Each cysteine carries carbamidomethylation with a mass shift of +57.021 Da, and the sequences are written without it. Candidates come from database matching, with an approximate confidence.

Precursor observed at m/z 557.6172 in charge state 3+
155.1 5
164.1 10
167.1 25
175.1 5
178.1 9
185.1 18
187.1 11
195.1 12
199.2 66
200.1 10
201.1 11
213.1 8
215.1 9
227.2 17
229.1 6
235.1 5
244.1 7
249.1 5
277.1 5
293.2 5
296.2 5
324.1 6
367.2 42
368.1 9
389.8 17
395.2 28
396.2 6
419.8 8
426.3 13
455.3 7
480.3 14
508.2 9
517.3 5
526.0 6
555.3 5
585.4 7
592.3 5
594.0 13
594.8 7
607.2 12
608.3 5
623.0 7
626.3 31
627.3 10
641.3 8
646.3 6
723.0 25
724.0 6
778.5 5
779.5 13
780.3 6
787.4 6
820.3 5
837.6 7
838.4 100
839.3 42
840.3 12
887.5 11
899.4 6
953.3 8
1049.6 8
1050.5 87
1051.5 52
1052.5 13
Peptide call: LLAEGHPDPDAELQR(+10.01) (confidence 99%)
Molecular formula: C65[13C]6H113N17[15N]4O25
Mass error: -0.1 ppm
Bond coverage: 10 of 14
Protein's organism: Homo sapiens
Precursor neutral mass: 1669.830 Da
Order not shown by the fragments: A3-E4, G5-H6, P9-D10, L13-Q14
Peak assignments:
155.1 5 unassigned
164.1 10 unassigned
167.1 25 y(1)-18
175.1 5 unassigned
178.1 9 unassigned
185.1 18 y(1)
187.1 11 unassigned
195.1 12 unassigned
199.2 66 a(2)
200.1 10 unassigned
201.1 11 unassigned
213.1 8 unassigned
215.1 9 unassigned
227.2 17 b(2)
229.1 6 unassigned
235.1 5 unassigned
244.1 7 unassigned
249.1 5 unassigned
277.1 5 unassigned
293.2 5 unassigned
296.2 5 y(2)-17
324.1 6 unassigned
367.2 42 unassigned
368.1 9 unassigned
389.8 17 unassigned
395.2 28 unassigned
396.2 6 unassigned
419.8 8 y(7)(2+)
426.3 13 y(3)
455.3 7 unassigned
480.3 14 unassigned
508.2 9 unassigned
517.3 5 unassigned
526.0 6 y(9)(2+)
555.3 5 y(4)
585.4 7 y(10)-18(2+)
592.3 5 unassigned
594.0 13 unassigned
594.8 7 unassigned
607.2 12 unassigned
608.3 5 unassigned
623.0 7 y(11)(2+)
626.3 31 y(5)
627.3 10 y(5) 13C
641.3 8 unassigned
646.3 6 unassigned
723.0 25 y(13)(2+)
724.0 6 unassigned
778.5 5 unassigned
779.5 13 y(14)(2+)
780.3 6 unassigned
787.4 6 unassigned
820.3 5 unassigned
837.6 7 unassigned
838.4 100 y(7)
839.3 42 y(7) 13C
840.3 12 unassigned
887.5 11 unassigned
899.4 6 unassigned
953.3 8 y(8)
1049.6 8 unassigned
1050.5 87 y(9)
1051.5 52 y(9) 13C
1052.5 13 unassigned

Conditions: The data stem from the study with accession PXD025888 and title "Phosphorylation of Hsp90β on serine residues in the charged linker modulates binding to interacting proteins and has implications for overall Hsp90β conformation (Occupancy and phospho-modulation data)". Sample species: Homo sapiens. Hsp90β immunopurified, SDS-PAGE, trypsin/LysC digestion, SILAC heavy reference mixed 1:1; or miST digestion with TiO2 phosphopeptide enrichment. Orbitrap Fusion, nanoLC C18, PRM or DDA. The measurements were made on Orbitrap Fusion. MS2 resolution: low (0.5 m/z tolerance).